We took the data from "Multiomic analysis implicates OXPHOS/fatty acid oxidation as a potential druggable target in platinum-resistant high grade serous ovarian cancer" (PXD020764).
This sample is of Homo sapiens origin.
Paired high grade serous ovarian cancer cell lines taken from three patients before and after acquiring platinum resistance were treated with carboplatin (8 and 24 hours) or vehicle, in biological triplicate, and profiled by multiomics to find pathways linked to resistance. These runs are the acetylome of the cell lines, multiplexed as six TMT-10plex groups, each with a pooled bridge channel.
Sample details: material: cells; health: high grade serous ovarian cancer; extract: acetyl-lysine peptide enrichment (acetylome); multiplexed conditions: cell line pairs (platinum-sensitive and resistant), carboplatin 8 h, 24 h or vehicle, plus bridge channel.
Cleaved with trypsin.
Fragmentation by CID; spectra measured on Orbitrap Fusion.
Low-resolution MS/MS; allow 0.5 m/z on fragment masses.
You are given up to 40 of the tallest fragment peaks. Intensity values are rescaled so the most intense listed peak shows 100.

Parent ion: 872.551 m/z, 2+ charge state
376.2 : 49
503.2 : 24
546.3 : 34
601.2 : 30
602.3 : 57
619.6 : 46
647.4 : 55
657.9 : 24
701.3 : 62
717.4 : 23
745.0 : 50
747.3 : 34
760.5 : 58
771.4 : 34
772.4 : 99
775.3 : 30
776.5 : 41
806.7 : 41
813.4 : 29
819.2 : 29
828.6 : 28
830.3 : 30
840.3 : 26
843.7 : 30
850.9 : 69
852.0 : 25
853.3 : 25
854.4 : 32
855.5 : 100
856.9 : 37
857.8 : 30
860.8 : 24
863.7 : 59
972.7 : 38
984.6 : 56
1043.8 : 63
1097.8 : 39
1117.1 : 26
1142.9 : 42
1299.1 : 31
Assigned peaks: 376.2: y1, 503.2: b3, 546.3: y2, 602.3: b4, 647.4: y3, 701.3: b5, 760.5: y4, 772.4: b6, 863.7: prec-H2O²⁺, 972.7: y6, 984.6: b8, 1043.8: y7, 1097.8: b9, 1142.9: y8, 1299.1: y10
Possible sequences: {"(tmt)-SEGVVAVLLTK(ac)K(tmt)": 0.99}
Mods: a TMT 6/10/11-plex tag on the N-terminus, acetylation on K11 and a TMT 6/10/11-plex tag on K12
Elemental formula: C74[13C]8H144N16[15N]2O22
Monoisotopic mass: 1743.0912 Da
Share of listed intensity explained: 46%
Bond coverage: 9 of 11
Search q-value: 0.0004
Protein: Fatty acid synthase (FASN, P49327)
Location: 225-236